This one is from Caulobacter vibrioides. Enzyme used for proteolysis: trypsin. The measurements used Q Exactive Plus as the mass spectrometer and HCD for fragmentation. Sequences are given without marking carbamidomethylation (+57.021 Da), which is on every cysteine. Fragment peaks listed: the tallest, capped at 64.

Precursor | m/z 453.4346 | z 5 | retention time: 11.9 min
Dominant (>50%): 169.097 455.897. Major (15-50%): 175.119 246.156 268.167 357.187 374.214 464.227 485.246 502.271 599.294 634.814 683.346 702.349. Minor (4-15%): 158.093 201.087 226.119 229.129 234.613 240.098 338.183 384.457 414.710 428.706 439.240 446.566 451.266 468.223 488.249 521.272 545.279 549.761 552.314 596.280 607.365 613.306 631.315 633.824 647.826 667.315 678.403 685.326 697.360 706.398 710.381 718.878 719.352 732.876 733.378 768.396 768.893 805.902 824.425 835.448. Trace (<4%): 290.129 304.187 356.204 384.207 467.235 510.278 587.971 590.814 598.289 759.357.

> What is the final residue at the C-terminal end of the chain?
Arginine (R).

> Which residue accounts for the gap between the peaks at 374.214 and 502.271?
The separation is 128.057, consistent with glutamine (Q) at residue mass 128.059.

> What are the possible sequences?
1. PAVADAGHHAPARNPVAEQQAR (confident, 99%)

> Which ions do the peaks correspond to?
b14+++ (455.897) | b2 (169.097) | y3 (374.214) | y2 (246.156) | y4-NH3 (485.246) | y1 (175.119) | y4 (502.271) | b3 (268.167) | b14++ (683.346) | y6 (702.349) | b10++ (464.227) | y3-NH3 (357.187) | b8 (719.352) | b15+++ (488.249) | y6-NH3 (685.326) | b9++ (428.706) | y1-NH3 (158.093) | y5 (631.315) | b16+++ (521.272) | y5-H2O (613.306) | int. PARN (439.240) | y2-NH3 (229.129) | int. AE (201.087) | y3-H2O (356.204) | b18+++ (587.971)

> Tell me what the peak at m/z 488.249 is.
The signal at m/z 488.249 corresponds to b15+++, namely the first 15 residues (PAVADAGHHAPARNP), charge 3+.

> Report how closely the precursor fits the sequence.
0.0 ppm, based on a calculated m/z of 453.4346.

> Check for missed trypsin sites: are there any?
Missed sites: 1, after R13.

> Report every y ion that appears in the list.
y1, y2, y3, y4, y5 and y6.